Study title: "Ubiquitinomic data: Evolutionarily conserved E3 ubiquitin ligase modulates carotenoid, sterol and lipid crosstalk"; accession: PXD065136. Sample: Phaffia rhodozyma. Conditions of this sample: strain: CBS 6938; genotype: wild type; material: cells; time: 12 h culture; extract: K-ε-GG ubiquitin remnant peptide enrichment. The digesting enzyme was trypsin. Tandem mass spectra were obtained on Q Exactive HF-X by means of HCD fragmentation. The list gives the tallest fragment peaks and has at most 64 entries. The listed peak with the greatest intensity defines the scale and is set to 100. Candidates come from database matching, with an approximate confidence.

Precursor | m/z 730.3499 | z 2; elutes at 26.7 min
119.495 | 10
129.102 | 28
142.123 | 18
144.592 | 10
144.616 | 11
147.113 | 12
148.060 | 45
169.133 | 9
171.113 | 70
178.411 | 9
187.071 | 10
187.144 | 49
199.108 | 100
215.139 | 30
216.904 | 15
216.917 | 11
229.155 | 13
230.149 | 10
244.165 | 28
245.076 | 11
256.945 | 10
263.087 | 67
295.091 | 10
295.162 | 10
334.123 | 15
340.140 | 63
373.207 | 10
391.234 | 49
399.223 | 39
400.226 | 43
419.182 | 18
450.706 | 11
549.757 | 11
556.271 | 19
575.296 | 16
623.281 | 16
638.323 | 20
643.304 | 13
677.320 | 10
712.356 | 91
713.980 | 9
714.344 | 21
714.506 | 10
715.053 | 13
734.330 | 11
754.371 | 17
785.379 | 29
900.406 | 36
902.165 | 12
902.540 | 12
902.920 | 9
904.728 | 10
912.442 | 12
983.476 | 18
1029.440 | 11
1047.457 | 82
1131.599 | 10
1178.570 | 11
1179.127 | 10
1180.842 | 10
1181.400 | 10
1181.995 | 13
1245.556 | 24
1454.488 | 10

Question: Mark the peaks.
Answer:
ion	m/z
y9	1047.457
y2	263.087
a2	187.144
y1	148.060
b2	215.139
y11	1245.556
int. PSEK[GG]SA	714.344
int. PSEK[GG]	556.271
int. PTPSEK[GG]	754.371
y11^2	623.281
y3	334.123
int. PSEK[GG]S	643.304
y2-H2O	245.076
y6	734.330
y9-H2O	1029.440

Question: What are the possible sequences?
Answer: LTPTPSEK[GG]SAADE [0.99]